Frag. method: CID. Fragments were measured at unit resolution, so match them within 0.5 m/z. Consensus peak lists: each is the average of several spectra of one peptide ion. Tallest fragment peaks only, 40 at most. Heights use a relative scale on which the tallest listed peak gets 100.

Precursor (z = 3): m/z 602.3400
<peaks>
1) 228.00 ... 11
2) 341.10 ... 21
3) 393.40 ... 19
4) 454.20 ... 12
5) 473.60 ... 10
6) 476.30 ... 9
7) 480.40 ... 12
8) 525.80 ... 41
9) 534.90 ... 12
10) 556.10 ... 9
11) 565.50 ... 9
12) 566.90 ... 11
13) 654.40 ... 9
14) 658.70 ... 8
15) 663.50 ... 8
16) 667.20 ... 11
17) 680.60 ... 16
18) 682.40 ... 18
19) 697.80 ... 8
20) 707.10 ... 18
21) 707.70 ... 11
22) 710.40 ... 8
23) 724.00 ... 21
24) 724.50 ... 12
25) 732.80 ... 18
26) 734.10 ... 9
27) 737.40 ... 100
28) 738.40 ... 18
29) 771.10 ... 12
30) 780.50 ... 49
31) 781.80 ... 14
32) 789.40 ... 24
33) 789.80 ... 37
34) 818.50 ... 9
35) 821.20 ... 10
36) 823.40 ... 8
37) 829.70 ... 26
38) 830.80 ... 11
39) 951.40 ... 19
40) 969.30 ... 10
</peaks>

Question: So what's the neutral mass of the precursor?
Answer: 1803.998 Da; that is (m/z − 1.00728) times 3.

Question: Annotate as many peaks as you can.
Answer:
341.10,b3
393.40,y3
454.20,b4
476.30,b9-H2O^2+
480.40,y4
525.80,b10-H2O^2+
534.90,b10^2+
654.40,b13-H2O^2+ or a6
680.60,y6
682.40,b6
707.10,b14^2+
732.80,y14^2+
737.40,y7
738.40,y7 M+1
780.50,b15^2+
789.80,y15^2+

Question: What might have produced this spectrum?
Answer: NLLLDIEGTVGSISFVK
Confidence in the match: 0.99

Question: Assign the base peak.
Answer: It is y7 at m/z 737.40: the last 7 residues (GSISFVK), charge 1+.